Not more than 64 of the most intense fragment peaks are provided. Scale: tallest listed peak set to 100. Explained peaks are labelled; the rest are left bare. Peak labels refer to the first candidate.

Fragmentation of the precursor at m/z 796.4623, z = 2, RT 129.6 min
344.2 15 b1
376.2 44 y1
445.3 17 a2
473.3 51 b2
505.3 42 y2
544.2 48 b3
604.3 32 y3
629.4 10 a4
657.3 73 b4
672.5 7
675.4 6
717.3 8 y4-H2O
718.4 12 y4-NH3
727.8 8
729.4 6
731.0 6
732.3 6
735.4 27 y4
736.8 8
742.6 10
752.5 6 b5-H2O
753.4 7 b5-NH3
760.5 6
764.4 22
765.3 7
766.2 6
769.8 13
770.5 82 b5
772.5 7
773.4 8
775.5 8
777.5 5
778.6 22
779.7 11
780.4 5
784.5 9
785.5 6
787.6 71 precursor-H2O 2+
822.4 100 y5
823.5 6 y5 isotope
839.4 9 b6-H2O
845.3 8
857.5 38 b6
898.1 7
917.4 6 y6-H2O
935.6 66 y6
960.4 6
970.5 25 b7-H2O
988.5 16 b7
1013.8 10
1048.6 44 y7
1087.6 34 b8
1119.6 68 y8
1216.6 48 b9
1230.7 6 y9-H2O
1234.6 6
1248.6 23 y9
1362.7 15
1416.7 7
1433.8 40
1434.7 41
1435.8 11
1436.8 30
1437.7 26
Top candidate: [TMT6plex]-NEALLSMVEK[TMT6plex] - 99%
Modifications: a TMT 6/10/11-plex tag on the N-terminus and a TMT 6/10/11-plex tag on K10
Formula: C64[13C]8H124N14[15N]2O21S
Mass error: +2.7 ppm
Explained intensity: 72%
Cleavages seen: 9 of 9
Observed mass: 1590.910 Da

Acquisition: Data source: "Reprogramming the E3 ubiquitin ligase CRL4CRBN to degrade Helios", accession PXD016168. Source species: Homo sapiens. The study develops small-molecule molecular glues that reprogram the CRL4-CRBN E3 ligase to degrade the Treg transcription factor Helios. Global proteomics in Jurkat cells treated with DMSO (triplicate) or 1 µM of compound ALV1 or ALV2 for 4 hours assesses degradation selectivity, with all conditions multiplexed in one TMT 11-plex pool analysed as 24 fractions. Sample conditions: run type: fraction series; strain: Jurkat; material: cells; health: T-cell acute lymphoblastic leukemia cell line; time: 4 hours; tmt channels: vehicle (DMSO) x3, ALV1 1 µM, ALV2 1 µM; fraction: 3. The proteins were cleaved with trypsin. Instrument: Orbitrap Fusion Lumos; fragmentation: CID. Fragments were measured at unit resolution, so match them within 0.5 m/z.